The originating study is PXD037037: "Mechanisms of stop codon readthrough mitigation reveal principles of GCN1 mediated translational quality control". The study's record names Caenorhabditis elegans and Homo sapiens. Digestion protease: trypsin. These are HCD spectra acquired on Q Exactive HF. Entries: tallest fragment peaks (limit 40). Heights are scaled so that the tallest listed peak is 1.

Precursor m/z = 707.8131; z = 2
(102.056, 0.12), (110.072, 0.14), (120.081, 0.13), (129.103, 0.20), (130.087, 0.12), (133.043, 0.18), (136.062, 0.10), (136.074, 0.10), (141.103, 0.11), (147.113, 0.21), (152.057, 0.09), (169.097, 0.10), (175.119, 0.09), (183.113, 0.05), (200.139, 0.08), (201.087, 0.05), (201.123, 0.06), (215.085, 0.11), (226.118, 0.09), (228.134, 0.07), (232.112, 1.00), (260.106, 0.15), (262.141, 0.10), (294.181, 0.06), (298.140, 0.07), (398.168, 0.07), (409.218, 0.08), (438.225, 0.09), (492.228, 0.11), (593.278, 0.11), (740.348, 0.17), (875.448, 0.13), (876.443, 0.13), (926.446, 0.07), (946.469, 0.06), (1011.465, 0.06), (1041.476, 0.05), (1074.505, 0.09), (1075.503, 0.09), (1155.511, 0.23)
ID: C[Carbamidomethyl]VNDSVFTTEDK, 99%
Theoretical neutral mass: 1413.6082 Da | Error: +2.4 ppm | Taxon: Caenorhabditis elegans | Observed mass: 1413.612 Da | Stretches of unproven order: C1-V2, S5-V6, T9-E10
Labelled peaks: a2 (232.112), y10 (1155.511), y1 (147.113), y1-18 (129.103), a1 (133.043), y6 (740.348), b2 (260.106), imm(F) (120.081), imm(E) (102.056), y1-17 (130.087), y4 (492.228), y5 (593.278), y2 (262.141), y8 (926.446), y9 (1041.476)